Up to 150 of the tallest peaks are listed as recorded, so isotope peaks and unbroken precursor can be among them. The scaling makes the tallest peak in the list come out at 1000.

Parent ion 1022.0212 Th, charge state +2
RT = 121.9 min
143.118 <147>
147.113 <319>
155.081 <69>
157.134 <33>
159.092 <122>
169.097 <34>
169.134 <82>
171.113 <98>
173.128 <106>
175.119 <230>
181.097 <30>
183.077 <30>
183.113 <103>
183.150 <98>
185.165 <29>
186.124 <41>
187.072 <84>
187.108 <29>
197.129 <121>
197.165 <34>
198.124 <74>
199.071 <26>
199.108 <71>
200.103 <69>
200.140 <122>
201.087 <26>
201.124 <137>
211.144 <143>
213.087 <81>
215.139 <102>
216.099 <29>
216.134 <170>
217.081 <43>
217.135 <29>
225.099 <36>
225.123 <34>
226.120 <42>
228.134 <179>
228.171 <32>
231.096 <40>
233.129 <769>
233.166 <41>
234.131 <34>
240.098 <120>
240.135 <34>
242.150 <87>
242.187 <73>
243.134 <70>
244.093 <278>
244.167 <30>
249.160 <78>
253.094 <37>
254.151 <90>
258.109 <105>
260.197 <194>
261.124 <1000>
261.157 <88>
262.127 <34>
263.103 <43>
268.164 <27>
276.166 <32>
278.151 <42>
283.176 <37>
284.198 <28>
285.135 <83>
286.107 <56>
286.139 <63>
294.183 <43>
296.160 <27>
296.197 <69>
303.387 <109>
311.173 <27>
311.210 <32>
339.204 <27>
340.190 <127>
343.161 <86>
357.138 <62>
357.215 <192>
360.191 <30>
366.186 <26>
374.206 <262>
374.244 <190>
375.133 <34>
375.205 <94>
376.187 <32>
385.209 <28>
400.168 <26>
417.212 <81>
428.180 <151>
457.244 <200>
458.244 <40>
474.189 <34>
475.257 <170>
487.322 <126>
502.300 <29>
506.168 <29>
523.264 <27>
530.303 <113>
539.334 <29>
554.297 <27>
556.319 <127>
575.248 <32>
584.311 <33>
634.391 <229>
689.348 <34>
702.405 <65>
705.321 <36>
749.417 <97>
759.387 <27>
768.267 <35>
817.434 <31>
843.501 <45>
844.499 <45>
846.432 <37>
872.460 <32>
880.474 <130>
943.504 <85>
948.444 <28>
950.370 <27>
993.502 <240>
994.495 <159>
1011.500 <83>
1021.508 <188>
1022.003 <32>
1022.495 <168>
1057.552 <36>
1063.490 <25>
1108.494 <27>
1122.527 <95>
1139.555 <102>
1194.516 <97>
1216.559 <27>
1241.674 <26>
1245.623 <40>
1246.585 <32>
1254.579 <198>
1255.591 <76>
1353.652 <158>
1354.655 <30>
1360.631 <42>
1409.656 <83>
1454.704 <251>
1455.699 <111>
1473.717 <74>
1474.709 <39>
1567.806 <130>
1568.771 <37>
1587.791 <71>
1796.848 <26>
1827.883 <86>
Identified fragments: 147.113 = y1, 198.124 = b2-H2O, 199.108 = b2-NH3, 216.134 = b2, 217.135 = b2+i, 242.187 = y2-H2O, 260.197 = y2, 296.160 = b3-NH3, 343.161 = VDQ internal, 357.215 = y3-NH3, 374.206 = PYL internal, 374.244 = y3, 375.133 = DQM internal, 375.205 = FIN internal, 376.187 = DFI internal, 475.257 = PYLT internal, 487.322 = y4, 502.300 = KPYL internal, 634.391 = y5, 689.348 = PYLTVD internal, 705.321 = b12²⁺, 749.417 = y6, 880.474 = y7, 993.502 = y8-H2O, 1011.500 = y8, 1122.527 = y9-NH3, 1139.555 = y9, 1254.579 = y10, 1255.591 = y10+i, 1353.652 = y11, 1354.655 = y11+i, 1409.656 = b12, 1454.704 = y12, 1455.699 = y12+i, 1567.806 = y13, 1827.883 = y15
Peptide call: SKPYLTVDQMMDFINLK 99%
Mods: none | Molecular formula: C92H147N21O27S2 | Calculated mass: 2042.0217 Da | Precursor error: +3.0 ppm | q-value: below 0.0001 | Neutral mass: 2042.028 Da | Order taken from the database: S1-K2, P3-Y4

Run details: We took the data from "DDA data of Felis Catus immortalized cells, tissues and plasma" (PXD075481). Species: Felis catus. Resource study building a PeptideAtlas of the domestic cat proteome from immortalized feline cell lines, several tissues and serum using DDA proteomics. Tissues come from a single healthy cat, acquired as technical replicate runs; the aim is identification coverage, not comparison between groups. Recorded for this sample: material: brain tissue; health: healthy. The peptides result from digestion with trypsin. Run on Q Exactive HF, fragmented with HCD.